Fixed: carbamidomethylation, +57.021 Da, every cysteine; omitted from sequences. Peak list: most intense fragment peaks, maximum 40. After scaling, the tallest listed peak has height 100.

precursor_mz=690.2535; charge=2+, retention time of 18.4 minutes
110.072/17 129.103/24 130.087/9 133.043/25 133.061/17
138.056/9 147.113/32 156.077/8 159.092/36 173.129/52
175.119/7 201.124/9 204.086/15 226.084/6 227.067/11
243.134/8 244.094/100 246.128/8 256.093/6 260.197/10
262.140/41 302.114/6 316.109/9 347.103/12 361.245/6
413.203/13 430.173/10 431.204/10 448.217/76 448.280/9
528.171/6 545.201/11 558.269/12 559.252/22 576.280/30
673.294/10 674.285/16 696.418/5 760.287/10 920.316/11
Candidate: GECLCGQCVCH
Confidence in the match: 80%
Could also be: another sequence or form, probability 20%
Explained peaks:
110.072/17(immonium H) 129.103/24(?) 130.087/9(?) 133.043/25(immonium C(cam)) 133.061/17(?)
138.056/9(?) 147.113/32(?) 156.077/8(y1) 159.092/36(?) 173.129/52(?)
175.119/7(?) 201.124/9(?) 204.086/15(?) 226.084/6(?) 227.067/11(?)
243.134/8(?) 244.094/100(?) 246.128/8(?) 256.093/6(?) 260.197/10(?)
262.140/41(?) 302.114/6(?) 316.109/9(y2) 347.103/12(b3) 361.245/6(?)
413.203/13(?) 430.173/10(?) 431.204/10(?) 448.217/76(?) 448.280/9(?)
528.171/6(?) 545.201/11(?) 558.269/12(?) 559.252/22(?) 576.280/30(?)
673.294/10(?) 674.285/16(?) 696.418/5(?) 760.287/10(y6) 920.316/11(y7)

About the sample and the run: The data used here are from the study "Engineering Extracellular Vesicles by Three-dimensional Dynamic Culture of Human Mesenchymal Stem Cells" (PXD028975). The sample originates from Homo sapiens. Conditions of this sample: strain: primary bone marrow mesenchymal stem cells; material: extracellular vesicles from conditioned medium; treatment: 3D dynamic aggregate culture; medium: alpha-MEM with 10% EV-depleted fetal bovine serum; extract: PEG precipitation, S-trap digest, high pH reversed-phase fractionation. The peptides result from digestion with trypsin. The spectra were recorded on Q Exactive HF.